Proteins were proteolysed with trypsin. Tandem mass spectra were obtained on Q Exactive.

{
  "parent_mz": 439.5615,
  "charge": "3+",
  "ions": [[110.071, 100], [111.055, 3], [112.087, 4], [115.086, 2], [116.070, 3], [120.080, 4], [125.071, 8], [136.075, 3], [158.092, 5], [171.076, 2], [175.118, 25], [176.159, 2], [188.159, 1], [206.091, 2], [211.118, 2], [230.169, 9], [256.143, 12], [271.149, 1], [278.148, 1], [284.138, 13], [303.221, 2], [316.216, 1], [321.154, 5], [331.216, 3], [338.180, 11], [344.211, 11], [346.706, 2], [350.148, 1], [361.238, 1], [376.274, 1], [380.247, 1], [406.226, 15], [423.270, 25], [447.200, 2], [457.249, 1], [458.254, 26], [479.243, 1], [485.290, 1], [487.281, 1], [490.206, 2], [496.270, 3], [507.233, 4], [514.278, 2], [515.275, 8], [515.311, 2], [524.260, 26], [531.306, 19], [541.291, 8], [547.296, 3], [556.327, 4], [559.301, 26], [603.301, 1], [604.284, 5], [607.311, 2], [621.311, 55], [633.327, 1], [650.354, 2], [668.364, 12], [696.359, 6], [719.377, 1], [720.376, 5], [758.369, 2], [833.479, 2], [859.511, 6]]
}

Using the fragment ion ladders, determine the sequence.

The precursor has m/z 439.5615 and charge 3+, which gives a neutral mass of 1315.663 Da.

Stepping through the y ions from the C-terminus, beginning from water plus a proton (19.018):
y1 175.118: +156.100 = R
y2 338.180: +163.062 = Y
y3 524.260: +186.080 = W
y4 621.311: +97.051 = P
y5 758.369: +137.058 = H
Delta (MH+ - last y): 558.30 = a gap (residues unknown)

Series: b; read from: N-terminus; start: a proton (1.007):
b1 344.211: +343.204 = N with the terminal +229.16
b2 458.254: +114.043 = N
b3 559.301: +101.047 = T
b4 696.359: +137.058 = H

Match = [TMT6plex]-NNTHPWYR, mass (calc.) = 1315.662 Da.

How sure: near certain
Annotated peaks: 110.071 (Imm-H); 112.087 (Imm-R-NH3); 136.075 (Imm-Y); 158.092 (y1-NH3); 175.118 (y1); 230.169 (whole tag); 256.143 (int. PW-CO); 284.138 (int. PW); 316.216 (a1); 321.154 (y2-NH3); 338.180 (y2); 344.211 (b1); 350.148 (int. WY); 447.200 (int. PWY); 458.254 (b2); 507.233 (y3-NH3); 524.260 (y3); 531.306 (a3); 541.291 (b3-H2O); 559.301 (b3); 603.301 (y4-H2O); 604.284 (y4-NH3); 621.311 (y4); 668.364 (a4); 696.359 (b4); 758.369 (y5)